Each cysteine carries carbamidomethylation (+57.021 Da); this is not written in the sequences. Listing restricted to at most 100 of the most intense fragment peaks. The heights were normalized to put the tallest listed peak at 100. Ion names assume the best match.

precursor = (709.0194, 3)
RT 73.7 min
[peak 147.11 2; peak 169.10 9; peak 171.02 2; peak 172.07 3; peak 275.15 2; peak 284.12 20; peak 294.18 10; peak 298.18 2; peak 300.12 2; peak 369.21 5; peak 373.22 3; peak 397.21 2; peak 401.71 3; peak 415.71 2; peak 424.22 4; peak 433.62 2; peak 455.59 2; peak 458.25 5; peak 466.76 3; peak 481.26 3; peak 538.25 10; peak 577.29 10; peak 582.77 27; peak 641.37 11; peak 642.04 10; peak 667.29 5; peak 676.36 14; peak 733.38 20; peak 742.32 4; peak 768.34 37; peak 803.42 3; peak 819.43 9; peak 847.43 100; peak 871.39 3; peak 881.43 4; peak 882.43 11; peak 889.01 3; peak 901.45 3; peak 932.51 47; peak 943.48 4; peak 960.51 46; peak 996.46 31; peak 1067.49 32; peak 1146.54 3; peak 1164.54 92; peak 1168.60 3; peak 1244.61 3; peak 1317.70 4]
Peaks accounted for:
* 847.43 = b7
* 1164.54 = y10
* 932.51 = a8
* 960.51 = b8
* 768.34 = y6
* 1067.49 = y9
* 996.46 = y8
* 582.77 = y10^2
* 733.38 = b6
* 284.12 = int. PAD
* 676.36 = b5
* 882.43 = y7+i
* 294.18 = y2
* 577.29 = b4
* 538.25 = y4
* 819.43 = a7
* 169.10 = int. PA
* 667.29 = y5
* 881.43 = y7
* 424.22 = b7^2
* 943.48 = b8-NH3
* 1146.54 = y10-H2O
* 172.07 = int. GN
* 397.21 = int. LPAD
* 147.11 = y1
Proposed peptide: CRLFVGNLPADITEDEFK picked at isotope +1 - good, 90%
Elemental formula: C94H146N24O30S | Intensity explained: 87% | Residues the ladder does not order: C1-F4, D15-E16

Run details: Material from Homo sapiens was analysed. Conditions of this sample: strain: U2OS; extract: His10-SUMO-2 conjugate purification (denaturing). Peptides were produced with trypsin as the protease. Fragmentation mode: HCD.